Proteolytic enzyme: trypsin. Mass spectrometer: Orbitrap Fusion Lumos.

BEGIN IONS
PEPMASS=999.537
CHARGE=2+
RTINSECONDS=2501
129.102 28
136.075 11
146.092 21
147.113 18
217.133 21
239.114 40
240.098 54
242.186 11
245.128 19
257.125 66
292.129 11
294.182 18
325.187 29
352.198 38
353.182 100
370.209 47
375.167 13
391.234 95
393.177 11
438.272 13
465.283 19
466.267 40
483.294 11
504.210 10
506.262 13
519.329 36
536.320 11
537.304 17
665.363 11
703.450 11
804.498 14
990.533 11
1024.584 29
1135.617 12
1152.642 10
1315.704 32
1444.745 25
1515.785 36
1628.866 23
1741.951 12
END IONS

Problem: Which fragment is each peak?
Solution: 147.113 y1 | 294.182 y2 | 391.234 y3 | 519.329 y4 | 703.450 y6 | 804.498 y7 | 1024.584 y9 | 1152.642 y10 | 1315.704 y11 | 1444.745 y12 | 1515.785 y13 | 1628.866 y14 | 1741.951 y15 | 257.125 b2 | 370.209 b3 | 483.294 b4 | 129.102 y1-18 | 1135.617 y10-17 | 239.114 b2-18 | 240.098 b2-17 | 352.198 b3-18 | 353.182 b3-17 | 465.283 b4-18 | 466.267 b4-17 | 536.320 b5-18 | 537.304 b5-17 | 665.363 b6-18 | 990.533 parent-18(2+) | 217.133 internal PF-28 | 242.186 internal LK | 245.128 internal PF | 292.129 internal YQ | 393.177 internal GYTA | 136.075 Y immonium

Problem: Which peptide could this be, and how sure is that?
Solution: QQLLAEYQGYTALKPFK
Conf.: 0.99

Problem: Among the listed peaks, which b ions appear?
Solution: b2, b3 and b4.

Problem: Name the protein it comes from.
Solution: Fe/B12 periplasmic-binding domain-containing protein (PIOMA14_I_0832, A0A0S3UIK0), residues 308 to 324 (not unique: other genes encoding it, 8).

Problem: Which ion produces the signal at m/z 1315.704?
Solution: m/z: 1315.704 | Ion: y11 | Description: the last 11 residues (YQGYTALKPFK), charge 1+

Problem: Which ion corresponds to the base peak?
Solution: The peak at m/z 353.182 comes from b3-17, that is, the first 3 residues (QQL), charge 1+ after loss of ammonia.